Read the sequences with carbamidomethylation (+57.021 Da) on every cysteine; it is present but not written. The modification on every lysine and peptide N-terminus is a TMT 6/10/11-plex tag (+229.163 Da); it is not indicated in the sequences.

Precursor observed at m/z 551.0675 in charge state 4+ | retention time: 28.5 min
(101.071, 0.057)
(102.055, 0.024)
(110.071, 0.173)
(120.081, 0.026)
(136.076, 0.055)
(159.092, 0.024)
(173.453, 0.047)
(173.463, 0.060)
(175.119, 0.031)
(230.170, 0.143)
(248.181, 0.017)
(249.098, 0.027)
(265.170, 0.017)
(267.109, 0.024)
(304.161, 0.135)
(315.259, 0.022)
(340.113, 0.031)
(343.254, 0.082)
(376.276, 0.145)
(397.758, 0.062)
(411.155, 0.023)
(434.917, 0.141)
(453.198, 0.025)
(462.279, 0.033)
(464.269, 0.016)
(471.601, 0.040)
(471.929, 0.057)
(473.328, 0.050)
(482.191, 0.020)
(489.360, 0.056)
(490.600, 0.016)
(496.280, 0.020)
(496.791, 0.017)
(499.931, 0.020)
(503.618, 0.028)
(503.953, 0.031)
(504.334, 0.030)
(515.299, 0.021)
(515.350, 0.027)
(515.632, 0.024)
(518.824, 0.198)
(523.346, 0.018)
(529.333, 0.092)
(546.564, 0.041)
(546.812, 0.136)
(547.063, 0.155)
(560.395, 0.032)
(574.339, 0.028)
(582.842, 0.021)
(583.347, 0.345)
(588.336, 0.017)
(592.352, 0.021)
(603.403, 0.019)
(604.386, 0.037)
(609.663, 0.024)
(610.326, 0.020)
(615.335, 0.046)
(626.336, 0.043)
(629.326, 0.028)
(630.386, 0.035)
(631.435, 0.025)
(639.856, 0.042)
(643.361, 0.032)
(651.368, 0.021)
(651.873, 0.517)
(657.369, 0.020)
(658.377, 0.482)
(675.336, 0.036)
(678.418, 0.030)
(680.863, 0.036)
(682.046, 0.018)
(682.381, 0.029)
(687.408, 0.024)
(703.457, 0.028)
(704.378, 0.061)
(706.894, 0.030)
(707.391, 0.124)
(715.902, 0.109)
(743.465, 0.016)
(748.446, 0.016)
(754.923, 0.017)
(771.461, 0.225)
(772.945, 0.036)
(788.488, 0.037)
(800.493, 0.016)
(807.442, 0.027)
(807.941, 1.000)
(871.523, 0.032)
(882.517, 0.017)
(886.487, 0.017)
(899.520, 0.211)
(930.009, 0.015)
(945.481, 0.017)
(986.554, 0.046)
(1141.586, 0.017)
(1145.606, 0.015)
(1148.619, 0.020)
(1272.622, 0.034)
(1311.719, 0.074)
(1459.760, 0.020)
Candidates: {"LWELQHEIEVYRK": "99%"}
Calculated mass: 2200.2410 Da; Precursor error: -0.1 ppm; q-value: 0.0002; Protein's organism: Homo sapiens; Order not shown by the fragments: V10-R12
Peak annotations: {"y8++": 651.873, "b3": 658.377, "y7++": 583.347, "b4": 771.461, "b5": 899.520, "y6++": 518.824, "immonium H": 110.071, "parent-NH3++++ 13C": 547.063, "y1": 376.276, "tag ion": 230.170, "y8+++": 434.917, "parent-NH3++++": 546.812, "y9-NH3++": 707.391, "y9++": 715.902, "b2": 529.333, "b1": 343.254, "y4++": 397.758, "b9++": 704.378, "immonium Q": 101.071, "immonium Y": 136.076, "b8++": 639.856, "parent-H2O++++": 546.564, "a3": 630.386, "y5++": 462.279, "a5": 871.523, "y8-NH3++": 643.361, "y3-NH3": 678.418, "y9-H2O++": 706.894, "y7-H2O++": 574.339, "y2-NH3": 515.350, "HE-H2O internal": 249.098, "HE internal": 267.109, "immonium W": 159.092, "immonium E": 102.055, "y10+++ 13C": 515.632, "a1": 315.259, "y10+++": 515.299, "a4": 743.465, "y12++": 930.009}

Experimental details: The sample comes from Homo sapiens. The sample: material: sperm from semen; clinical group: normal. Enzymatic digestion was performed using trypsin. Instrument: Orbitrap Fusion; fragmentation: HCD.